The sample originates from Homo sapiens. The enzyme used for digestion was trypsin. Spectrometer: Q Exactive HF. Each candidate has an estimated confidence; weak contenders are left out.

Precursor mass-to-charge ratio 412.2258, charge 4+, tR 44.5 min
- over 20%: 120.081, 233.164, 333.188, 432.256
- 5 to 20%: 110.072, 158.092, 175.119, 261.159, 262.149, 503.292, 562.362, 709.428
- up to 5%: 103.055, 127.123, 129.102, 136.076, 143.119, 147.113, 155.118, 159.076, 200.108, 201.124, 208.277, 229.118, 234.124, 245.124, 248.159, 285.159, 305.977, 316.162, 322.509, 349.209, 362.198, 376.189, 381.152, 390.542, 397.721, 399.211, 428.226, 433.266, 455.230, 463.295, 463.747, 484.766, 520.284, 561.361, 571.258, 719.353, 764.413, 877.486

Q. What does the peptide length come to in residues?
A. Peptide length = 15 residues.

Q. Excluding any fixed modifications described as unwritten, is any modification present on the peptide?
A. No modification to report.

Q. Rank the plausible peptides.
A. FLDAGHKLNFAVASR, probability 0.99

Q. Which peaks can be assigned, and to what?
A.
120.081	F immonium
432.256	y4
233.164	a2
333.188	y3
175.119	y1
503.292	y5
262.149	y2
110.072	H immonium
158.092	y1-17
261.159	b2
245.124	y2-17
159.076	int AS
229.118	int LD
381.152	int DAGH
376.189	b3
316.162	y3-17
201.124	int LD-28
764.413	y7
877.486	y8

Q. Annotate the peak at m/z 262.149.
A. The ion at m/z 262.149 is y2, corresponding to the last 2 residues (SR), charge 1+.

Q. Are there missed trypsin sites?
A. Number missed: 1, directly after K7.

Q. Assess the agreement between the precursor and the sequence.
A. The mass error is +0.3 ppm, as the calculated m/z is 412.2257.